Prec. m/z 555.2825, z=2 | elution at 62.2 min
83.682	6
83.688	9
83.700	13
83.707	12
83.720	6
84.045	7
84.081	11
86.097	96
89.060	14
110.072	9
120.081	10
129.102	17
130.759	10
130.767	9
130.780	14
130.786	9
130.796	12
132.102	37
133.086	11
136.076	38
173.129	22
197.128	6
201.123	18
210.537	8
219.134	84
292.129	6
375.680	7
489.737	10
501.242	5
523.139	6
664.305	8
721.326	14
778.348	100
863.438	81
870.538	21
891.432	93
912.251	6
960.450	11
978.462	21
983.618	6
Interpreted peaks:
immonium L/I 86.10
y1 132.10
immonium Y 136.08
y2-H2O 201.12
y2 219.13
int(AGY) 292.13
b10++ 489.74
b5 501.24
b6 664.31
b7 721.33
b8 778.35
a9 863.44
b9 891.43
b10-H2O 960.45
b10 978.46
Plausible peptides:
1. TRDAGYGGLSL - 75%
2. TRDAGYGGISL - 25%
These differ only by I and L, which have the same mass.

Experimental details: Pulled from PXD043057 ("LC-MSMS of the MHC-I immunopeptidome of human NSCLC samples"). Sample organism: Homo sapiens. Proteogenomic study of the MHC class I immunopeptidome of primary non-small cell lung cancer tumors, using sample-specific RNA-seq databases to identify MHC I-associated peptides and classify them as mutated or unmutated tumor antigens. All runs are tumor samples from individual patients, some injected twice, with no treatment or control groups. Recorded for this sample: material: lung tumor tissue; clinical group: non-small cell lung carcinoma; extract: MHC class I immunoprecipitation (W6/32), eluted peptides. Sample preparation did not include digestion with a protease. The measurements were made on orbitrap.